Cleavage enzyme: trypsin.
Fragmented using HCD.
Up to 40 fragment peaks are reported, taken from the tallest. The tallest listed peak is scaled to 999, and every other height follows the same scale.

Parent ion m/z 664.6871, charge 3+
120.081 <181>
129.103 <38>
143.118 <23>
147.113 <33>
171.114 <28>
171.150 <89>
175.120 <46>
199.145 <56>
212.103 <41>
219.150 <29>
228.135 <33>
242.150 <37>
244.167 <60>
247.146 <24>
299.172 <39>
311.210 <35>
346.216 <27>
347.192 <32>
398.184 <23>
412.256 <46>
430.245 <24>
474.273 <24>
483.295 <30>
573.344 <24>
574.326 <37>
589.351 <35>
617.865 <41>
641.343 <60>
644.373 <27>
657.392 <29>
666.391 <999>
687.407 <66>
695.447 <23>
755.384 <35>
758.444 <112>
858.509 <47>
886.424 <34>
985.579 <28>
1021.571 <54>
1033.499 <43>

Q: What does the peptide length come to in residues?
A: 18 amino acid residues.

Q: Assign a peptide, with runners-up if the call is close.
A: VVFVSSVAAVFMNPNWPK
How sure: high, 99%

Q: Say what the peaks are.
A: 120.081 [imm(F)] | 129.103 [y1-18] | 147.113 [y1] | 171.150 [a2] | 199.145 [b2] | 242.150 [internal-VAA] | 244.167 [y2] | 346.216 [b3] | 398.184 [internal-PNW] | 430.245 [y3] | 641.343 [y5] | 755.384 [y6] | 886.424 [y7] | 1033.499 [y8]